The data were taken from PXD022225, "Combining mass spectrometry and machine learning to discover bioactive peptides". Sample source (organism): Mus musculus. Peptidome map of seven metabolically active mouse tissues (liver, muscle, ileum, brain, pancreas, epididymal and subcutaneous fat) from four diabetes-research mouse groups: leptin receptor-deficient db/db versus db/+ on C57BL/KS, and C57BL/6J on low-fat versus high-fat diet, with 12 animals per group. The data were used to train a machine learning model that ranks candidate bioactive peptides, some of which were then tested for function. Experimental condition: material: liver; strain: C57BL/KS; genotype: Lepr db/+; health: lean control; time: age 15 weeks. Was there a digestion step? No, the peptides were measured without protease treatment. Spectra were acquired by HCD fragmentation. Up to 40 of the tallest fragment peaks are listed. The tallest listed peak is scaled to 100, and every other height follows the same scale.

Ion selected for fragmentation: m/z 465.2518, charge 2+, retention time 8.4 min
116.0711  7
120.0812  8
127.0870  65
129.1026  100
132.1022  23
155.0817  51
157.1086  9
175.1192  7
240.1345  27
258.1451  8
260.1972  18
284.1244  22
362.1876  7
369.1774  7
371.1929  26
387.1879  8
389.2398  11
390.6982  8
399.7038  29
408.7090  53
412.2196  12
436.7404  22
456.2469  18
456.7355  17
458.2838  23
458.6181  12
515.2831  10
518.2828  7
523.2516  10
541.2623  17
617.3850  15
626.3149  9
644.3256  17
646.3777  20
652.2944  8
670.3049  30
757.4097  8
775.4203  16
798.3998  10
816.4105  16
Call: GPEKEEKL (prob. 99%)
PTMs: none
Mass error: +2.7 ppm
Matched intensity: 61%
Bonds covered: 7 of 7
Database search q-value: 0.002
Protein: Nicotinamide N-methyltransferase (Nnmt, O55239)
Taxon: Mus musculus
Precursor neutral mass: 928.489 Da
Annotated peaks:
- 127.0870: a2
- 155.0817: b2
- 670.3049: b6
- 399.7038: b7 2+
- 240.1345: int EK-H2O
- 132.1022: y1
- 284.1244: b3
- 436.7404: y7 2+
- 646.3777: y5
- 260.1972: y2
- 456.2469: parent-H2O 2+
- 456.7355: parent-NH3 2+
- 541.2623: b5
- 775.4203: y6
- 412.2196: b4
- 389.2398: y3
- 515.2831: int KEEK
- 523.2516: b5-H2O
- 798.3998: b7
- 390.6982: b7-H2O 2+
- 258.1451: int EK
- 387.1879: int EKE
- 757.4097: y6-H2O
- 652.2944: b6-H2O
- 369.1774: int EKE-H2O
- 518.2828: y4